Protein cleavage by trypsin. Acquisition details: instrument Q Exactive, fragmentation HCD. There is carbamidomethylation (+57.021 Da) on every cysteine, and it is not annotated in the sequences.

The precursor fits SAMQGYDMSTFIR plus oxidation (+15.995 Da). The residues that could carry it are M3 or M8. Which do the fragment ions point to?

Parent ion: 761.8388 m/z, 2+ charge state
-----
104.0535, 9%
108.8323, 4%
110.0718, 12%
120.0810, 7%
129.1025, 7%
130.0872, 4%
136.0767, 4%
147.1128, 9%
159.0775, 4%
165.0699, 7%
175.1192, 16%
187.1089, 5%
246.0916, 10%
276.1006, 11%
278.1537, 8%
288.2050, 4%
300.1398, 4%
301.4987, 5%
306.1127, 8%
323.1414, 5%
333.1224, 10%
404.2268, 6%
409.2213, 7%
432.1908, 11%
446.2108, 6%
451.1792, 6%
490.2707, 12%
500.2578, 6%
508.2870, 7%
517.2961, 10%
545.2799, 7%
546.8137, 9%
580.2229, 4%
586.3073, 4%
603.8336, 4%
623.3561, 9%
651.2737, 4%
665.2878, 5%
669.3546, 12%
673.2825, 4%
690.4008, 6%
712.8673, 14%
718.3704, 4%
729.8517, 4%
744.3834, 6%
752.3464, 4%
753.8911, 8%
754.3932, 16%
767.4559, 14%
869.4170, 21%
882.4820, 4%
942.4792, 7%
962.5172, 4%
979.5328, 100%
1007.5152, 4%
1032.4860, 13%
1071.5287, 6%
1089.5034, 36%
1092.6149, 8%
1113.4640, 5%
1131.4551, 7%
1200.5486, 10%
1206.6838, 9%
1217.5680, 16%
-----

Localized to M3: SAM(+15.99)QGYDMSTFIR. With the modification on M3 there is a fit to y7 at 869.4170, y9 at 1089.5034 and y10 at 1217.5680; with it on M8 there is not.

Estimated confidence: near certain, 99%
Marked peaks: 175.1192: y1, 288.2050: y2, 623.3561: y5, 754.3932: y6, 869.4170: y7, 1032.4860: y8, 1089.5034: y9, 1217.5680: y10, 159.0775: b2, 306.1127: b3, 1200.5486: y10-17, 333.1224: int M(+15.99)QG, 104.0535: immonium M, 120.0810: immonium F, 136.0767: immonium Y
Looks chimeric with: VSMNLPDHIITQR [z=2] - 187.1089: b2, 404.2268: y3, 432.1908: b4, 545.2799: b5, 767.4559: y6, 882.4820: y7, 979.5328: y8, 1092.6149: y9